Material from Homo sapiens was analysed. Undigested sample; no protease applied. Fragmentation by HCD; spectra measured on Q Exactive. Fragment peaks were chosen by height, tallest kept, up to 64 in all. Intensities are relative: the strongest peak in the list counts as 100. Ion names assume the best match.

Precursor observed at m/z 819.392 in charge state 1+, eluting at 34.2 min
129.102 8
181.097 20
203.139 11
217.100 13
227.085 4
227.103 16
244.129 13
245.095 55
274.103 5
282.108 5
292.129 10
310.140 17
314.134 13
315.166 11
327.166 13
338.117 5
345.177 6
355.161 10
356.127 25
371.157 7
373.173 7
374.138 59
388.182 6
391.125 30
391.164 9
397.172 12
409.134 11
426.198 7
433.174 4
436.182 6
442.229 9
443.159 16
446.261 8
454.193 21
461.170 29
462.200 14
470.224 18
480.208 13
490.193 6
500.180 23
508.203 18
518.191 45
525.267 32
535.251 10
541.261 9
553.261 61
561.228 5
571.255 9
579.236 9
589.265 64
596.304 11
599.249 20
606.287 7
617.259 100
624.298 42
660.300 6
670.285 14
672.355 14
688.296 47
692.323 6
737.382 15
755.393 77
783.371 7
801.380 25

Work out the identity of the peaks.
203.139 y2+ +AL, 446.261 y5+ +SGV, 672.355 y7+ +PE, 245.095 b2+ +M[+15.9949]P, 374.138 b3+ +E, 461.170 b4+ +S, 518.191 b5+ +G, 617.259 b6+ +V, 688.296 b7+ +A, 181.097 b2-CH4SO+, 310.140 b3-CH4SO+, 397.172 b4-CH4SO+, 443.159 b4-H2O+, 454.193 b5-CH4SO+, 500.180 b5-H2O+, 553.261 b6-CH4SO+, 599.249 b6-H2O+, 624.298 b7-CH4SO+, 670.285 b7-H2O+, 217.100 a2+, 433.174 a4+, 490.193 a5+, 589.265 a6+, 660.300 a7+, 755.393 prec-CH4SO+, 801.380 prec-H2O+, 244.129 int. SGV, 274.103 int. ESG, 314.134 int. PES, 315.166 int. SGVA, 371.157 int. PESG, 373.173 int. ESGV, 470.224 int. PESGV, 541.261 int. PESGVA

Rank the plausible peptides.
- M[+15.9949]PESGVAL | confident

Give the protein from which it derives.
Mitofusin-1 (MFN1, Q8IWA4), residues 299 to 306.

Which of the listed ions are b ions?
b2, b3, b4, b5, b6 and b7.

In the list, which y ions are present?
y2, y5 and y7.

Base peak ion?
What appears at m/z 617.259 is b6+, namely the first 6 residues (MPESGV), charge 1+.